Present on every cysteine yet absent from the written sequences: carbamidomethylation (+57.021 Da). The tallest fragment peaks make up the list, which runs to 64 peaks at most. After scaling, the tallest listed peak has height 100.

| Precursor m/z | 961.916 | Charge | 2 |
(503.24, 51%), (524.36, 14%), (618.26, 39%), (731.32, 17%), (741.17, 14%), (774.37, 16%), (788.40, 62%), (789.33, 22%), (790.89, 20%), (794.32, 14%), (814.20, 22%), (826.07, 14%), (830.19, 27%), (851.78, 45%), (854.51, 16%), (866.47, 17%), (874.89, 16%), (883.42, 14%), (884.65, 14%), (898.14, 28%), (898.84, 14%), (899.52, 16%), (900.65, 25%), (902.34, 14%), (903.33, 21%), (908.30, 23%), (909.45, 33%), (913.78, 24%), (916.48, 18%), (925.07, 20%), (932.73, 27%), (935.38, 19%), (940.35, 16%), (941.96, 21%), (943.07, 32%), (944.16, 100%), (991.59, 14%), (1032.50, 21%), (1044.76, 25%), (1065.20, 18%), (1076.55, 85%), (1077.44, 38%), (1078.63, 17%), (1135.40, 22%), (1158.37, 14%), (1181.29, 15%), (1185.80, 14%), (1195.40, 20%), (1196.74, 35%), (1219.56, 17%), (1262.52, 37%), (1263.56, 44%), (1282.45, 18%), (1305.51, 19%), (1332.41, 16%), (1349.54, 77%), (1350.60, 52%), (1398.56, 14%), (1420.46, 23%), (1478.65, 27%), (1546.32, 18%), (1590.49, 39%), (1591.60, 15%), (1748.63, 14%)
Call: AGSNDESWCQGLDGLASR, almost certain, 99%
PTMs: only the fixed ones; Molecular formula: C77H119N25O31S; Monoisotopic mass: 1921.8225 Da; Cleavages seen: 12 of 17; From protein: Fructose-bisphosphate aldolase (KP509_28G025400, A0A8T2RD15); Position in protein: 147-164; Organism: Ceratopteris richardii; Cleavage: one end was not made by the enzyme; Residues whose order the peaks leave open: A1-S3, N4-D5, G14-L15, A16-S17
Identified fragments: 503.24 -> y(5)+ | 618.26 -> y(6)+ | 731.32 -> y(7)+ | 788.40 -> y(8)+ | 789.33 -> y(8)+ isotope | 830.19 -> b(8)-NH3+ | 854.51 -> y(15)++ | 916.48 -> y(9)+ | 1076.55 -> y(10)+ | 1077.44 -> y(10)+ isotope | 1135.40 -> b(10)+ | 1262.52 -> y(11)+ | 1305.51 -> b(12)+ | 1349.54 -> y(12)+ | 1350.60 -> y(12)+ isotope | 1420.46 -> b(13)+ | 1478.65 -> y(13)+ | 1590.49 -> b(15)+ | 1591.60 -> b(15)+ isotope | 1748.63 -> b(17)+

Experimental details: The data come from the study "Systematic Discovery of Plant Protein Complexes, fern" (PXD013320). Taxonomy: Ceratopteris richardii. Sample details: run type: fraction series; material: frond extract; extract: native extract, size exclusion chromatography. The peptides come from proteins digested with trypsin. Measurements were performed with Orbitrap Fusion as the instrument. Low-resolution MS/MS; allow 0.5 m/z on fragment masses.